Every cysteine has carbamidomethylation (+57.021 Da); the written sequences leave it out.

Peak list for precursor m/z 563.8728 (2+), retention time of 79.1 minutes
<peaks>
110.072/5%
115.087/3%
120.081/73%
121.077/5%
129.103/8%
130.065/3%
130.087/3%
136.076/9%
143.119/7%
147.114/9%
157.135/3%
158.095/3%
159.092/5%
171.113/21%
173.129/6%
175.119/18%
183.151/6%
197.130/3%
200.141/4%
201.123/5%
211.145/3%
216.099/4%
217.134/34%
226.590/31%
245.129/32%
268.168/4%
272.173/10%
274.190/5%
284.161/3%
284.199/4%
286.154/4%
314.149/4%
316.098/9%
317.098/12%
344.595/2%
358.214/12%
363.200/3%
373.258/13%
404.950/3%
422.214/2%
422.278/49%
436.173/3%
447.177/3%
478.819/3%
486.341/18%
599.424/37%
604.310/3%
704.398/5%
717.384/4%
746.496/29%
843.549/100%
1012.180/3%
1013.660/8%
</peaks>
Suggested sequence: LGLPFLLVVR 99%
PTMs: none; Precursor error: +3.2 ppm; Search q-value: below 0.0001; Precursor neutral mass: 1125.731 Da; Residues the ladder does not order: none
Identified fragments: 120.081 is immonium F, 143.119 is a2, 158.095 is y1-NH3, 171.113 is b2, 175.119 is y1, 183.151 is LP-CO internal, 211.145 is LP internal, 217.134 is PF-CO internal, 245.129 is PF internal, 268.168 is GLP internal, 274.190 is y2, 284.199 is b3, 358.214 is LPF internal, 373.258 is y3, 422.278 is y7^2+, 478.819 is y8^2+, 486.341 is y4, 599.424 is y5, 746.496 is y6, 843.549 is y7, 1013.660 is y9

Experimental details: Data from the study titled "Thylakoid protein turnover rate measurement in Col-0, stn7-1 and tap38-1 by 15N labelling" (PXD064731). Derived from Arabidopsis thaliana. Recorded for this sample: strain: Col-0; genotype: wild type; treatment: 15N metabolic labelling. Digestion was done with trypsin. The mass spectrometer used was Orbitrap Exploris 240, with HCD as the fragmentation method.